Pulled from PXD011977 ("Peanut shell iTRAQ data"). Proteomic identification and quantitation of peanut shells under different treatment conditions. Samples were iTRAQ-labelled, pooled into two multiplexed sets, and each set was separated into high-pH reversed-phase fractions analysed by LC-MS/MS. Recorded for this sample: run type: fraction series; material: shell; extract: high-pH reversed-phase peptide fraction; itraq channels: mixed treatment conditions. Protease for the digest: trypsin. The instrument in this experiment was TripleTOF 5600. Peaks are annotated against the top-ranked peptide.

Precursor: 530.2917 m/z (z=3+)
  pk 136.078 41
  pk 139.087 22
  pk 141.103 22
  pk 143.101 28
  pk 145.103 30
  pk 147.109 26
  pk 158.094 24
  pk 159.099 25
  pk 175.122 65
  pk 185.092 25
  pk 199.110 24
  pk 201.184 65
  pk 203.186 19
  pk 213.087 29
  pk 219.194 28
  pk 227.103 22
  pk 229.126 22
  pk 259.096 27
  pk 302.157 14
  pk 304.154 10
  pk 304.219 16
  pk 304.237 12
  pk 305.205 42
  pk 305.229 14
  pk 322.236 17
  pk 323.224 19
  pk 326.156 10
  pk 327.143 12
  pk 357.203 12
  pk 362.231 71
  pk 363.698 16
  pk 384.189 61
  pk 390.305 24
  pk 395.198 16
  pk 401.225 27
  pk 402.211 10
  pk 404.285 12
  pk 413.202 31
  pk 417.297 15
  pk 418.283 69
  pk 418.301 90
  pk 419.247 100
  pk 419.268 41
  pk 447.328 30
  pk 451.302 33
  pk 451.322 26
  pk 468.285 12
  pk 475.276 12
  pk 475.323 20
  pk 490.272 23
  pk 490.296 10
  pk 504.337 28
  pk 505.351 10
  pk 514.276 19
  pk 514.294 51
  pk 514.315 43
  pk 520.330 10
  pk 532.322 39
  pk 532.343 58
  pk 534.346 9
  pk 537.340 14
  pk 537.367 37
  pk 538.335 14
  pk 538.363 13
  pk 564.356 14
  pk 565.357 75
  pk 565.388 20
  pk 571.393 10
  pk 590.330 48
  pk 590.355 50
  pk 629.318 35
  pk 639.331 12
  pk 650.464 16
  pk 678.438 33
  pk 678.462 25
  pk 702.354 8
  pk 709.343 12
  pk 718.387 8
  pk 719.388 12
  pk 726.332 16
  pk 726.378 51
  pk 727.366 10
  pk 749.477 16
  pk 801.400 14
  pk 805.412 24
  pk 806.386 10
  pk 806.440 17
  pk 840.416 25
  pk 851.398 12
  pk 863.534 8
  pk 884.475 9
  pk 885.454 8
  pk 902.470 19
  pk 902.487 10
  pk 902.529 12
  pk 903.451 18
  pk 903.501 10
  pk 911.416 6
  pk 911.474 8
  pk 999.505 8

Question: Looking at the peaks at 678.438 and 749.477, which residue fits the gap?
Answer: The distance between the peaks is 71.039, which fits the residue mass of alanine (A), 71.037.

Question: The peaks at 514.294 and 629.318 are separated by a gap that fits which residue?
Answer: Here the gap is 115.024, a match for aspartate (D) with its residue mass of 115.027.

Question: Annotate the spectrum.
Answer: 158.094 y1-NH3+; 175.122 y1+; 363.698 y6++; 384.189 y3-NH3+; 390.305 a1+; 418.301 b1+; 514.294 y4+; 537.367 a2+; 565.357 b2+; 629.318 y5+; 650.464 a3+; 678.438 b3+; 709.343 y6-NH3+; 726.378 y6+; 749.477 b4+; 840.416 y7+; 863.534 b5+; 911.474 y8+

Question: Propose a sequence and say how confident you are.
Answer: (+304.21)-LFLANPDLPER (90%)

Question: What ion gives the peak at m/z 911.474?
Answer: m/z 911.474, ion y8+, the last 8 residues (ANPDLPER), charge 1+.

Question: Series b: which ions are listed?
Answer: b1, b2, b3, b4 and b5.